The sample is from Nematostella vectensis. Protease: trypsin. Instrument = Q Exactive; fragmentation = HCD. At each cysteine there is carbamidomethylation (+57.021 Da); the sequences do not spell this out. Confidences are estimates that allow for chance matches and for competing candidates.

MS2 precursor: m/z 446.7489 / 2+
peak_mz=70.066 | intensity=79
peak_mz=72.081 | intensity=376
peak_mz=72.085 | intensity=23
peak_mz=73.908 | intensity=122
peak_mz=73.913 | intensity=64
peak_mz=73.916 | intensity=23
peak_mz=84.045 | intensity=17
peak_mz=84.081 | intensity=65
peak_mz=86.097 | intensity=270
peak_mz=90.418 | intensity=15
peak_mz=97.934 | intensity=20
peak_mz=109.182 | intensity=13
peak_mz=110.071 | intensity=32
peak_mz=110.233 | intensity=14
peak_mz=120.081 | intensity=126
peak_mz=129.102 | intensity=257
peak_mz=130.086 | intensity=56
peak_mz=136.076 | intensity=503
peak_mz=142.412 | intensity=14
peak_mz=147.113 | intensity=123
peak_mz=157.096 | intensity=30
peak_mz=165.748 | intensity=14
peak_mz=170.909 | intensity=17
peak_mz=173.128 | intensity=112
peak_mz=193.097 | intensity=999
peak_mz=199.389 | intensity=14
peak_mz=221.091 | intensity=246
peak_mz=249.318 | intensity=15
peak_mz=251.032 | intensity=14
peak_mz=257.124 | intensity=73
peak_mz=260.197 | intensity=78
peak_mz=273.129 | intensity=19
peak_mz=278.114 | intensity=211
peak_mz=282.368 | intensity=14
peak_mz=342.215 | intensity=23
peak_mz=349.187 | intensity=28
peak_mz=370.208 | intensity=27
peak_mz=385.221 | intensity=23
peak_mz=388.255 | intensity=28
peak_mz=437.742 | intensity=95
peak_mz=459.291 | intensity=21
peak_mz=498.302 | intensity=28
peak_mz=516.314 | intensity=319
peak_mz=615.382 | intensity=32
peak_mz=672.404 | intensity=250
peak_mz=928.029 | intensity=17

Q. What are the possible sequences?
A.
#1 GYGVGAGALK [0.99]

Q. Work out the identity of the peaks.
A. {"a2": 193.10, "imm(Y)": 136.08, "imm(V)": 72.08, "y6": 516.31, "imm(L/I)": 86.10, "y1-H2O": 129.10, "y8": 672.40, "b2": 221.09, "b3": 278.11, "y1": 147.11, "precursor-H2O(2+)": 437.74, "y2": 260.20, "GAGA internal": 257.12, "imm(K-NH3)": 84.08, "y1-NH3": 130.09, "y7": 615.38, "GV internal": 157.10, "y4": 388.26, "y5": 459.29}

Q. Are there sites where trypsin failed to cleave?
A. No, none.

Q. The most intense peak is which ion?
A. The ion at m/z 193.097 is a2, corresponding to the first 2 residues (GY), charge 1+, minus CO.

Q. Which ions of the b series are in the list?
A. b2 and b3.

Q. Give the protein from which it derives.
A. Cysteine and glycine-rich protein (muscle Lim 1.2, I2G9D7), residues 177 to 186.